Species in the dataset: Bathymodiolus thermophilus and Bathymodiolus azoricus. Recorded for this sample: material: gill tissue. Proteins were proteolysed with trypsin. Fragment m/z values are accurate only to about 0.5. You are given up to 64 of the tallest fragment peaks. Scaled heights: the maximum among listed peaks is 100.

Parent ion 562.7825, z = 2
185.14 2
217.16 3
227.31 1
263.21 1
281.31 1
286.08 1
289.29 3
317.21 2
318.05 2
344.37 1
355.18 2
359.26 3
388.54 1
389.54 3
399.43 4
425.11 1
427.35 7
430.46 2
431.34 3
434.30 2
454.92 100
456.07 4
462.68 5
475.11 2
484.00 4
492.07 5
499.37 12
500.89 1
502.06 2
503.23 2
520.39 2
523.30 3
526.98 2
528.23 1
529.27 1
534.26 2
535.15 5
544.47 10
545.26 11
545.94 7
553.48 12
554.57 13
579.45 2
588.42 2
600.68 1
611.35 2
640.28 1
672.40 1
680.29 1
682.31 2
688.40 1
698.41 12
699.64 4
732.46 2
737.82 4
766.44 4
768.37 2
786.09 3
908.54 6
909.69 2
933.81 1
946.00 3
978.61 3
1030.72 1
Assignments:
217.16  b2
359.26  y3
399.43  a4
427.35  b4
454.92  y8++
554.57  precursor-NH3++
698.41  y6
766.44  b7
908.54  y8
909.69  y8 M+1
978.61  b9
Proposed peptides:
* TDPLPNQPDK (0.85)
Formula: C48H77N13O18
Bonds covered: 4 of 9
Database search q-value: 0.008
Precursor neutral mass: 1123.550 Da
Order not shown by the fragments: T1-D2, P3-L4, P5-Q7, P8-D9